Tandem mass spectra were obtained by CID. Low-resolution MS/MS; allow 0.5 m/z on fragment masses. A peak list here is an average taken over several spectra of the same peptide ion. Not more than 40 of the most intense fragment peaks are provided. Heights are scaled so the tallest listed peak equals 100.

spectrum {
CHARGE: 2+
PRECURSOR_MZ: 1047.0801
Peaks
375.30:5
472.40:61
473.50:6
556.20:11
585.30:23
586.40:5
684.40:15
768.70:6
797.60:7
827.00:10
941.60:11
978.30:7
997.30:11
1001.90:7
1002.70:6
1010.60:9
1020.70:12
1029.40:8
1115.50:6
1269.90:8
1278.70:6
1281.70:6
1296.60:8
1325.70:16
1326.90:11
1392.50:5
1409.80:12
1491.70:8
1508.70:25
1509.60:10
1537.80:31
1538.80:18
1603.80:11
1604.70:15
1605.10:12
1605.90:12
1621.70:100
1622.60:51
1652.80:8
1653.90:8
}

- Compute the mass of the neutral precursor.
  Using (m/z − 1.00728) × 2, the mass is 2092.146 Da.

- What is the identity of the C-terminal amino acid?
  K (lysine).

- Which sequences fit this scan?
  IVVEDPDPLNGFIVIPDLK [secure, 99%]

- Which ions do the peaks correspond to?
  b15	1621.70
y4	472.40
b15 M+1	1622.60
y14	1537.80
b14	1508.70
y5	585.30
y14 M+1	1538.80
y12	1325.70
b15-17	1604.70
y6	684.40
b13	1409.80
b15-18	1603.80
b5	556.20
y15^2+	827.00
b14 M+1	1509.60
y15	1652.80
b12	1296.60
b14-17	1491.70
y15 M+1	1653.90
y7	797.60
b9	978.30
b12-18	1278.70
y10	1115.50
y4 M+1	473.50
y3	375.30
y5 M+1	586.40
b13-17	1392.50

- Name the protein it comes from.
  m7GpppX diphosphatase (nhm1, Q9P7C9), residues 156 to 174.